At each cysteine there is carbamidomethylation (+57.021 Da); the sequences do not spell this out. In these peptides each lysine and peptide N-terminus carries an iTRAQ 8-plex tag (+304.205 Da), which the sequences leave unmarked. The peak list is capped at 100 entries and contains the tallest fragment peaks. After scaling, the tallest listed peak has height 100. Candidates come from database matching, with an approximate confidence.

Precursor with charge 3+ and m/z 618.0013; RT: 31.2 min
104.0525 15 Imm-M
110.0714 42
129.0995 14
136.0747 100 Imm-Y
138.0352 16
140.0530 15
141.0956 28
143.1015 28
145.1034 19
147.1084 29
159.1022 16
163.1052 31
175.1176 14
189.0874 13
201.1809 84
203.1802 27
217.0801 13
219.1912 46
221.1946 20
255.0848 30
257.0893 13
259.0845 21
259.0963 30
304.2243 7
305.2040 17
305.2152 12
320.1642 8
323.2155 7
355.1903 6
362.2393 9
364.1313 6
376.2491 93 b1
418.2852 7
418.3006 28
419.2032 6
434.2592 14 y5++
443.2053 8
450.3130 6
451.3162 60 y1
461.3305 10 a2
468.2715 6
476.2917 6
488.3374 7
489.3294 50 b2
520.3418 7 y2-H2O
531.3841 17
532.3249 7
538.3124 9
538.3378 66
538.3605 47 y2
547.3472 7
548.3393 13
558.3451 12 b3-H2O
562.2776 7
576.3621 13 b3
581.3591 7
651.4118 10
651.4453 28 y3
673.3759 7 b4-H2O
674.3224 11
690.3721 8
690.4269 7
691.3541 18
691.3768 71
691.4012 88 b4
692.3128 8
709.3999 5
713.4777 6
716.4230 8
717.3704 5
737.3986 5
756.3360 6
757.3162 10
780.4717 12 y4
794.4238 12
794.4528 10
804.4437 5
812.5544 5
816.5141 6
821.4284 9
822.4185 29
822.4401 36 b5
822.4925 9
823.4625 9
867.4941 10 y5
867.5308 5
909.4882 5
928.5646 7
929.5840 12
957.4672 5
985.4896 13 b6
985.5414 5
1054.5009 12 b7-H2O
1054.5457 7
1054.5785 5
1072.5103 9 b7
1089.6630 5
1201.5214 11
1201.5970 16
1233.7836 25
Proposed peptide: AISDMYSELSK, probability 99%
Calculated monoisotopic mass: 1850.9909 Da
Precursor error: -4.8 ppm
Matched intensity: 35%
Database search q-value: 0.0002
Order taken from the database: none

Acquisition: Origin (species): Arachis hypogaea. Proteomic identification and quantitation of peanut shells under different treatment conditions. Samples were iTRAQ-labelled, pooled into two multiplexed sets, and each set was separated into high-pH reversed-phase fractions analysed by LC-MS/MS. The sample: run type: fraction series; material: shell; extract: high-pH reversed-phase peptide fraction; itraq channels: mixed treatment conditions. Digestion: trypsin. The data come from TripleTOF 5600.